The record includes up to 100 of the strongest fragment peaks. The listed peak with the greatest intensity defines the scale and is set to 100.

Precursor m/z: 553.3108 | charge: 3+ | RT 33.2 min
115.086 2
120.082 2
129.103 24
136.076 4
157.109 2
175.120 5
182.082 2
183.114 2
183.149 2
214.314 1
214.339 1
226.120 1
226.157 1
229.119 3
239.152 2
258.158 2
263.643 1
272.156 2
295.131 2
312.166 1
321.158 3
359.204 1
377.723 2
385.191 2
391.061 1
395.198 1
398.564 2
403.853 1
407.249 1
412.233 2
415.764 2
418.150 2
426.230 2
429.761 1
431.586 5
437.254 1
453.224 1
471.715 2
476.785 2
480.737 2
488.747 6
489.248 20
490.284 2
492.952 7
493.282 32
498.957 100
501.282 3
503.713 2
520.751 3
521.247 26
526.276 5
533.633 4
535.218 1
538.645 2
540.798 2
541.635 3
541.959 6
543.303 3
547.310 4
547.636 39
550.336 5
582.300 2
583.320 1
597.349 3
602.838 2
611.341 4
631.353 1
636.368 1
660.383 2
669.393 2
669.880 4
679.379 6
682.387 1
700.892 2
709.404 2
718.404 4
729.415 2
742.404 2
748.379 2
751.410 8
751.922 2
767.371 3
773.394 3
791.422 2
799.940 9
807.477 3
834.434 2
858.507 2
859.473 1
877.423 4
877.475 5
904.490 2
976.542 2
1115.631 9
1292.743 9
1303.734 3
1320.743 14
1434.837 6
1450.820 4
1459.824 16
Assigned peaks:
- 182.082: y1 +Y
- 437.254: y3 +VR
- 550.336: y4 +I
- 679.379: y5 +E
- 807.477: y6 +K
- 1115.631: y9 +PPN
- 636.368: y10^2+ +R
- 700.892: y11^2+ +E
- 751.410: y12^2+ +T
- 258.158: b2 +RT
- 543.303: b4 +ER
- 272.156: b4^2+
- 426.230: b7^2+ +PPN
- 490.284: b8^2+ +K
- 611.341: b10^2+ +EI
- 1320.743: b11 +V
- 321.158: y2-NH3
- 904.490: y7-NH3
- 501.282: y8-NH3^2+
- 742.404: y12-H2O^2+
- 526.276: b4-NH3
- 263.643: b4-NH3^2+
- 312.166: b5-NH3^2+
- 834.434: b7-NH3
- 602.838: b10-NH3^2+
- 1303.734: b11-NH3
- 1459.824: b12-NH3
- 359.204: a3
- 1292.743: a11
- 547.310: precursor-H2O^3+
- 547.636: precursor-NH3^3+
- 136.076: immonium Y
Possible identities:
1. RTERPPNKEIVRY (99%)
Mods: none
Calculated mass: 1656.9060 Da
Mass error: +2.8 ppm
Matched intensity: 30%
Backbone bonds with an ion: 10 of 12
Source protein: Tyrosine-protein kinase BAZ1B (BAZ1B, Q9UIG0)
Residues: 243-255
Precursor neutral mass: 1656.911 Da

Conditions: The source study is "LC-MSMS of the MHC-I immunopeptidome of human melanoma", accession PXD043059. The analysed material came from Homo sapiens. Conditions of this sample: extract: MHC class I immunoprecipitated peptides. The peptides were not produced by a protease digestion step. What were the spectra measured on? orbitrap.